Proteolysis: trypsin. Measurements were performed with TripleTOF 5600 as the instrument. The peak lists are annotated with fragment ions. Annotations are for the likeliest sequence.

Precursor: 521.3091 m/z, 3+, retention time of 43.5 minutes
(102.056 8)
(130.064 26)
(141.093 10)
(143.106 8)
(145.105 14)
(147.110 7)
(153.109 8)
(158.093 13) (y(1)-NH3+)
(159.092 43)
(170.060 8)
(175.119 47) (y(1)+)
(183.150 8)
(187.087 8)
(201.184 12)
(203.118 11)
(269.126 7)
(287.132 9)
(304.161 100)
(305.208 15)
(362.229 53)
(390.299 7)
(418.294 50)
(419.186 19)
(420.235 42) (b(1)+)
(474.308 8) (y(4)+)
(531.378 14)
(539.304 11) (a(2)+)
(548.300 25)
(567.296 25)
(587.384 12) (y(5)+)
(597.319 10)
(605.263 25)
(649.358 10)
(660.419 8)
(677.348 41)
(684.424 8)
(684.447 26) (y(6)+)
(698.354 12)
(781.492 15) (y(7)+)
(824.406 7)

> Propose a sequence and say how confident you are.
(+304.21)-DFLTPPLLSVR (99%)

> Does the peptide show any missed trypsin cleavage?
None were missed.

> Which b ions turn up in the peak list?
b1.